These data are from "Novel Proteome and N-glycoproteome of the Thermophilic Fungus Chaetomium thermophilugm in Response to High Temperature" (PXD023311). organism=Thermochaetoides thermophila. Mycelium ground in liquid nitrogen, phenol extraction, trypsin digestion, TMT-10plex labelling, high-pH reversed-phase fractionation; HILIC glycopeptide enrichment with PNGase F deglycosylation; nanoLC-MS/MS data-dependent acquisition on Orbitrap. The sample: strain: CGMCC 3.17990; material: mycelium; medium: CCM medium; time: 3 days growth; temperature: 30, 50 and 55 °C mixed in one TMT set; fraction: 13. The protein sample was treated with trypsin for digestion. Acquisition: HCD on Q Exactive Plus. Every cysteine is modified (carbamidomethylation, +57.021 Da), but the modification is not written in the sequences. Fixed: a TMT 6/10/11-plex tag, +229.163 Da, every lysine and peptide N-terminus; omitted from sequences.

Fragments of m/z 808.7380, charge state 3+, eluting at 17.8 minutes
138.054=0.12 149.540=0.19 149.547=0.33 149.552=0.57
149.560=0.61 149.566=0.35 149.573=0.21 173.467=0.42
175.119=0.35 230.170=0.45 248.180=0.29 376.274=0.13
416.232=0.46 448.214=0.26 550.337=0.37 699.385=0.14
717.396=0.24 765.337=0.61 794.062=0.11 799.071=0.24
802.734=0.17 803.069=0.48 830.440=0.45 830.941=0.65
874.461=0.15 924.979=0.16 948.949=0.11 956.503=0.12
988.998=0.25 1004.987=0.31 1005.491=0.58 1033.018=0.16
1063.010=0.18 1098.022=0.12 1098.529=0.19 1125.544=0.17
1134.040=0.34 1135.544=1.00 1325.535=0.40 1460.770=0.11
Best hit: ADISTIIRPSSSSDSTESGER
Reliability: high, 90%
Close rivals: n/a
Monoisotopic mass: 2423.1979 Da; Error: -2.4 ppm; Intensity explained: 50%; Species: Chaetomium thermophilum; Neutral mass: 2423.192 Da; Residues the ladder does not order: A1-D2, I3-T5, I6-R8, P9-D14, S15-E17, S18-E20
Peak labels: 175.119: y1 | 448.214: y4 | 765.337: y7 | 1325.535: y13 | 1004.987: y19^2+ | 416.232: b2 | 717.396: b5 | 550.337: b8^2+ | 830.440: b14^2+ | 988.998: b17^2+ | 1125.544: b20^2+ | 699.385: b5-H2O | 802.734: parent-H2O^3+ | 803.069: parent-NH3^3+ | 230.170: intact tag | 830.941: b14^2+ M+1 | 1005.491: y19^2+ M+1